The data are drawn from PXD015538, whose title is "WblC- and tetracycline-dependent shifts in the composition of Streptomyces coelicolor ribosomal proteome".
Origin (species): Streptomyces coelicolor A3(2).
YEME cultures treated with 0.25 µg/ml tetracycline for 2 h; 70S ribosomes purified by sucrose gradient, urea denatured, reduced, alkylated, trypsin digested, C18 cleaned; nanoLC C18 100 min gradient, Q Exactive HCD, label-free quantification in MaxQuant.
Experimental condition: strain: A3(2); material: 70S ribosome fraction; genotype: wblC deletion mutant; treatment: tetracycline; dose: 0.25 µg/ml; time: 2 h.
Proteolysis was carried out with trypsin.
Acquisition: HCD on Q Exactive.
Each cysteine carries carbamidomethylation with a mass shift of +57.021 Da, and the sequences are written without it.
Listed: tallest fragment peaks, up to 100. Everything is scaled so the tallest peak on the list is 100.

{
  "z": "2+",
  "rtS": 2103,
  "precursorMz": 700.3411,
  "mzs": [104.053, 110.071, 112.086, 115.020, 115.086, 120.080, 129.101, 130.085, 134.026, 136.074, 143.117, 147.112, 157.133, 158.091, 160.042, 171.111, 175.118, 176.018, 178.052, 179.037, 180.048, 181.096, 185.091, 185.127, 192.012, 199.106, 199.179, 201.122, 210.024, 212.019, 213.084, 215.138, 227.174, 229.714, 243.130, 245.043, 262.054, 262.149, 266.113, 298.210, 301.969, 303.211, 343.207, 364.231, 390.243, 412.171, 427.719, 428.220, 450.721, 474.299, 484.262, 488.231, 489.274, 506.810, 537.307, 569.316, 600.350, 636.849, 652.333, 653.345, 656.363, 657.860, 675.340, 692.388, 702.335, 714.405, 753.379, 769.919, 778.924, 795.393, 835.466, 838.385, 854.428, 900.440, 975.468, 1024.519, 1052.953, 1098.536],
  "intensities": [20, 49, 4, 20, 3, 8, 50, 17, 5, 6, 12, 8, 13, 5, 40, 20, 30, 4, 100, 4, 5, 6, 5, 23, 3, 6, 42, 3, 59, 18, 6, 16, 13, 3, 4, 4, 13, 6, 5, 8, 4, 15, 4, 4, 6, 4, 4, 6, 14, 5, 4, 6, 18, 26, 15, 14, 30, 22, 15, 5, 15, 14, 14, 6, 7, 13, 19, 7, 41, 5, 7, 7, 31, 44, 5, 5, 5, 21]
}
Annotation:
ion	m/z
y1	175.12
y3	343.21
y6	702.34
y8	900.44
y8++	450.72
y10	1098.54
b2	171.11
y1-NH3	158.09
a2	143.12
M immonium	104.05
R-NH3 immonium	112.09
Peptide: LGMPTPTTEEAPR
Estimated confidence: good
Competing matches: none found
Elemental formula: C59H98N16O21S; Bond coverage: 6 of 12; Protein match: Probable cytochrome c oxidase subunit 2 (ctaC, Q9X814); Residues: 42-54; Stretches of unproven order: L1-G2, P4-T5, P6-T7, T8-E10, A11-P12